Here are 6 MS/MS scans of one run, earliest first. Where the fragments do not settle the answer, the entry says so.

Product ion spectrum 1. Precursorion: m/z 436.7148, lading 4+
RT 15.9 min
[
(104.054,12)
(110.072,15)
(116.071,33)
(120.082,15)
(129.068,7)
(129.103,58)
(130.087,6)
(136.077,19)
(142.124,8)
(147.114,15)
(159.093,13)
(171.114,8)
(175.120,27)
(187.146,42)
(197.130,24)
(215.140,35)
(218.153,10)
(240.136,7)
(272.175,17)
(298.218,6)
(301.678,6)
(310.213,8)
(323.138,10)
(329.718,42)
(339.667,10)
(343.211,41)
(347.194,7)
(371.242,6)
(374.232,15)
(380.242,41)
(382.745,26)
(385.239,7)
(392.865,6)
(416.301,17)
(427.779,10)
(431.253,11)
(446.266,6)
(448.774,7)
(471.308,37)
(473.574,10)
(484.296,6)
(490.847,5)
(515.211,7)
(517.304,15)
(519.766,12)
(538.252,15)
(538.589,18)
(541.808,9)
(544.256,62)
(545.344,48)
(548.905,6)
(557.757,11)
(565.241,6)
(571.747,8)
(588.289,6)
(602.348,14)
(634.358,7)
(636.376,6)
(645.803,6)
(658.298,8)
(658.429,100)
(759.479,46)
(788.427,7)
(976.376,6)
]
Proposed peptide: LDD[Dehydrated]KDHYSWMKAPR
Match probability: 35%
Close rivals: LD[Dehydrated]DKDHYSWMKAPR (prob. 35%); LDDKD[Dehydrated]HYSWMKAPR (prob. 15%)
Localization is not certain.
Fragment ions for the first candidate:
y13+++	544.256
y3+	343.211
y4+	471.308
y1+	175.120
Imm-Y	136.077
y2+	272.175
Imm-H	110.072
y5+	602.348
Imm-W	159.093
Imm-M	104.054
y8++	519.766
y11+++	473.574
b9++	571.747
y6+	788.427
y9++	588.289
y5++	301.678
y10++	645.803

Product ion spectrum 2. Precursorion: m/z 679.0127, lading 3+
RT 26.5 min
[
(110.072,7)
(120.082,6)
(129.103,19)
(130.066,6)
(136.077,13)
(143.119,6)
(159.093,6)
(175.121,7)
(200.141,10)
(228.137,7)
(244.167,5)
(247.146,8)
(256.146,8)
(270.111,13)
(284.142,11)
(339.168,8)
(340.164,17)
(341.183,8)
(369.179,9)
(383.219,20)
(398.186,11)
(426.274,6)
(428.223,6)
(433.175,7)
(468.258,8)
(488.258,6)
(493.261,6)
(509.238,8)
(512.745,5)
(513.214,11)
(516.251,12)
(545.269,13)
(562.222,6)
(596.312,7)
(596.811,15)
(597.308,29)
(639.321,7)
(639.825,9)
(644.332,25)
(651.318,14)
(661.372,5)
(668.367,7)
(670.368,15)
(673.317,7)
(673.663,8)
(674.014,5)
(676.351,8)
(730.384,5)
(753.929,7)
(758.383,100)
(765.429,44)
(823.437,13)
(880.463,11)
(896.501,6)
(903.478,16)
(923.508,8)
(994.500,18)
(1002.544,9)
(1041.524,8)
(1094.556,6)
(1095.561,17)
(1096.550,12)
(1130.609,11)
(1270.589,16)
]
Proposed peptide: RAMWVNPWNDPSIKPHS
Match probability: 90%
Fragment ions:
b6+	758.383
y7+	765.429
b5+	644.332
y7++	383.219
y9+	994.500
y3+	340.164
b10+	1270.589
b4+	545.269
internal PW	284.142
y8+	880.463
internal PWND	513.214
internal NPW	398.186
y11++ iso1	639.825
b8+	1041.524
y4+	468.258
b3-H2O+	341.183
internal PW-CO	256.146
Imm-H	110.072
y11++	639.321
b7++	428.223
Imm-W	159.093
internal PSIK	426.274
b8-NH3++	512.745
a6+	730.384

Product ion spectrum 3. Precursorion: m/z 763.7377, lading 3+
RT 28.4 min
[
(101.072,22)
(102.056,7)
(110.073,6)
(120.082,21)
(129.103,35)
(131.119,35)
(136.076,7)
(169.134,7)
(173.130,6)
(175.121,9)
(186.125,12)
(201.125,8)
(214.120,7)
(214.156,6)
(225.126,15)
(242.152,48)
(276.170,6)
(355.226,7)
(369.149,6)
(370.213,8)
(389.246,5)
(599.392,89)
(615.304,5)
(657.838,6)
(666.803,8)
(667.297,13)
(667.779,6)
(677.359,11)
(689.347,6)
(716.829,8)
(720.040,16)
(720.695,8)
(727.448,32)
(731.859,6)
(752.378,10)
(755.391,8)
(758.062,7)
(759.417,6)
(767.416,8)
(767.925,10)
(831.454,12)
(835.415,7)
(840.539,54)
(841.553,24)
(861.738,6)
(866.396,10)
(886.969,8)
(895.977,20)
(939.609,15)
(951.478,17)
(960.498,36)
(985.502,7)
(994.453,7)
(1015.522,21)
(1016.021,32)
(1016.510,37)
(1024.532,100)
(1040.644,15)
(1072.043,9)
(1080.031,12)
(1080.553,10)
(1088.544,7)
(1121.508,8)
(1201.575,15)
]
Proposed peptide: no confident match

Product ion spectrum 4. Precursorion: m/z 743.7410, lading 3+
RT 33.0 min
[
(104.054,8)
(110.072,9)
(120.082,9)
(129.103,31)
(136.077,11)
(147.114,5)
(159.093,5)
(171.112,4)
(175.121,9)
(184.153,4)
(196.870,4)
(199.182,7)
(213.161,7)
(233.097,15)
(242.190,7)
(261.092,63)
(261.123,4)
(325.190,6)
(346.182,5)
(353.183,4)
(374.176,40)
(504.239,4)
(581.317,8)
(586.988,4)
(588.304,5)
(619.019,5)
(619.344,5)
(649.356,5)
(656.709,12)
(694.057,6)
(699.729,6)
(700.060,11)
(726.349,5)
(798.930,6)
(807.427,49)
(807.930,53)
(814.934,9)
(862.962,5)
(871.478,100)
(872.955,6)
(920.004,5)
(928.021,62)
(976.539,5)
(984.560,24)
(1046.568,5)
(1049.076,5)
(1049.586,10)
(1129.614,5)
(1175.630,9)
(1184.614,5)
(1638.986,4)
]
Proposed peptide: MEIIKVISHSAGELM[Oxidation]ERLR selected as M+1
Match probability: 75%
Close rivals: MEIIKEPSALRELAGQWTR selected as M+1 (prob. 15%)
More than one peptide fits the precursor and some of the fragments.
Fragment ions for the first candidate:
y15++	871.478
b2+	261.092
y16++	928.021
y14++ iso1	807.930
y14++	807.427
b3+	374.176
y17++	984.560
a2+	233.097
y17+++	656.709
y18+++ iso1	700.060
y18++ iso1	1049.586
Imm-H	110.072
y1+	175.121
Imm-M	104.054
internal VI	213.161
internal IK	242.190
y18+++	699.729
y15-NH3++	862.962
y16+++	619.019
y18++	1049.076
a3+	346.182

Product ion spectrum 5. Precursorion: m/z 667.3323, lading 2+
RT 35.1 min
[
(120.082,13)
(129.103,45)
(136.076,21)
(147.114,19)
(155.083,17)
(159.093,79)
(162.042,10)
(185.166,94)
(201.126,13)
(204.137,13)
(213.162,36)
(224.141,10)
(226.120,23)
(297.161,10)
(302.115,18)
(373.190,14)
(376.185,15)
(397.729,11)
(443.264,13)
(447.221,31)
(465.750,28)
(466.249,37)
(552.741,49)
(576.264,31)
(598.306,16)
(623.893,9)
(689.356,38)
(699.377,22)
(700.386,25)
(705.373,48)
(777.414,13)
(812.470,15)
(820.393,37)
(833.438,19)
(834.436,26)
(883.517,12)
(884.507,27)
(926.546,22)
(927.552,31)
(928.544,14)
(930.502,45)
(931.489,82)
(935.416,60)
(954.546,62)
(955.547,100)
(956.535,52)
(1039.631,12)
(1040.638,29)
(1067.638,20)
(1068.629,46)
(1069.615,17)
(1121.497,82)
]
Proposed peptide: LVWDMLEAGN[Deamidated]GK
Match probability: 95%
Fragment ions:
a2+	185.166
y10+	1121.497
Imm-W	159.093
y9+	935.416
y10-NH3++	552.741
y1-H2O+	129.103
y7+	689.356
y8+	820.393
b2+	213.162
y5+	447.221
y6+	576.264
y1+	147.114
y4+	376.185
y2+	204.137

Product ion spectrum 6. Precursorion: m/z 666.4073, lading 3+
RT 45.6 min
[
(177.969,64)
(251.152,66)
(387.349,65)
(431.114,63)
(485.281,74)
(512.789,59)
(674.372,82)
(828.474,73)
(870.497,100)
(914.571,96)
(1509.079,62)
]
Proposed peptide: LHFYIPVVIEILGNKIK selected as M+1
Match probability: 90%
Fragment ions:
b7+	870.497
y8+	914.571
b5+	674.372
b8++	485.281
b2+	251.152

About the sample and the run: Recorded for this sample: material: cells; genotype: wild type; treatment: electron donor: ethanol; dose: 20 mM; medium: sulfate basal medium with cobalt and vitamin B12; time: mid-exponential phase. Enzyme used for proteolysis: trypsin. Mass spectrometer Orbitrap Exploris 480, fragmentation HCD.